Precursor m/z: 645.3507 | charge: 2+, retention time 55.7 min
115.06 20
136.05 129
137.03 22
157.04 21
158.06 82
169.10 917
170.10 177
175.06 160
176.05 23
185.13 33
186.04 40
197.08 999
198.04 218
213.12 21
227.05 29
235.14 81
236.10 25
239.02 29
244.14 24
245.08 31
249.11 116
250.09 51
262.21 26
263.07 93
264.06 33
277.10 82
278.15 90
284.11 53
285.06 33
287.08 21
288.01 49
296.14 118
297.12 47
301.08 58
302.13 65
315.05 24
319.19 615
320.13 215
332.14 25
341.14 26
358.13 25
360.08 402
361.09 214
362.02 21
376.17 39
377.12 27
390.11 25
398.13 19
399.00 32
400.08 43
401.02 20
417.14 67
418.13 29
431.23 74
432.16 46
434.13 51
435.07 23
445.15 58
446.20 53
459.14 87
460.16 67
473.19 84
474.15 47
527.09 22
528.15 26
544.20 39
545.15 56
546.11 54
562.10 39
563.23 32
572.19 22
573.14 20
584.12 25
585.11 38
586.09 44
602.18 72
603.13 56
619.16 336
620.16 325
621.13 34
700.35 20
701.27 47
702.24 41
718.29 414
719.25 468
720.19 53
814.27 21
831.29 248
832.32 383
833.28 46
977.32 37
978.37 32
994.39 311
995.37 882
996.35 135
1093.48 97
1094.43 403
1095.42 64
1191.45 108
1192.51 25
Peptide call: VPVYIVGQDGSR
Confidence: 99%
Alternative assignments: none close
Mods: none
Theoretical neutral mass: 1288.6776 Da
Precursor error: +7.2 ppm
Intensity explained: 48%
Cleavages seen: 9 of 11
From protein: Uncharacterized protein ORF70 (ORF70, F1D192)
Location: 181-192
Order taken from the database: V1-P2, G7-Q8
Annotation: {"y1+ +R": 175.06, "y2+ +S": 262.21, "y3+ +G": 319.19, "y4+ +D": 434.13, "y6+ +GQ": 619.16, "y7+ +V": 718.29, "y7++": 360.08, "y8+ +I": 831.29, "y9+ +Y": 994.39, "y10+ +V": 1093.48, "b2+ +VP": 197.08, "b3+ +V": 296.14, "b4+ +Y": 459.14, "y1-H2O+": 157.04, "y1-NH3+": 158.06, "y2-H2O+": 244.14, "y2-NH3+": 245.08, "y3-NH3+": 302.13, "y4-NH3+": 417.14, "y5-NH3+": 545.15, "y6-NH3+": 602.18, "y7-NH3+": 701.27, "b3-H2O+": 278.15, "a2+": 169.10, "a4+": 431.23, "Y immonium": 136.05}

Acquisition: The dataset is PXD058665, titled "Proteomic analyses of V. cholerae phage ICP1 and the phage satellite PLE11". Species in the dataset: Vibrio cholerae O1 biovar El Tor str. N16961 and Vibrio phage ICP1_2006_E. Experimental condition: strain: ICP1_2006_Dha_E deltaCRISPR deltacas2-3; material: purified ICP1 virions; genotype: PLE-negative host; treatment: infection with ICP1_2006_Dha_E deltaCRISPR deltacas2-3 at MOI 2.5. Digestion: trypsin. Run on Orbitrap Fusion Lumos, fragmented with HCD. Fragments were measured at unit resolution, so match them within 0.5 m/z.